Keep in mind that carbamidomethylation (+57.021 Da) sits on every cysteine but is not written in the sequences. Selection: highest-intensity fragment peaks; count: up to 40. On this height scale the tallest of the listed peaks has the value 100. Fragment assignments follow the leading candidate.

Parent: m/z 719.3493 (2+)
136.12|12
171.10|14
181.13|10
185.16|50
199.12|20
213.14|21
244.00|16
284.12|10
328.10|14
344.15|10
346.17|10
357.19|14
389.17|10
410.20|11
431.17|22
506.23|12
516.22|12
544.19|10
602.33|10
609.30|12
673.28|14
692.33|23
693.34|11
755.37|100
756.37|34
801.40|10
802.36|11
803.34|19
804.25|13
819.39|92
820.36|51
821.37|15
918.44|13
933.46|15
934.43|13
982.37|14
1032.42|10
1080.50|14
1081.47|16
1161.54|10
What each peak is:
y3	389.17
y7	819.39
y7 2+	410.20
y8	982.37
b2	213.14
y7-H2O	801.40
y7-NH3	802.36
b5-NH3	602.33
b7-H2O	755.37
b9-NH3	1032.42
a2	185.16
immonium Y	136.12
b7-H2O isotope	756.37
y7 isotope	820.36
Top hit: VLENYPGEM(+15.99)LEK (0.90)
Elemental formula: C63H100N14O22S | Calculated mass: 1436.6857 Da | Intensity explained: 55% | Cleavages seen: 4 of 11 | Protein match: SSU ribosomal protein S1P (Tery_2502, Q111W5) | Location: 270-281

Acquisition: The sample derives from Trichodesmium erythraeum IMS101. Conditions of this sample: strain: IMS101. Digest: trypsin. Recorded on Orbitrap Fusion. Fragment masses are of low resolution, good to about 0.5 m/z.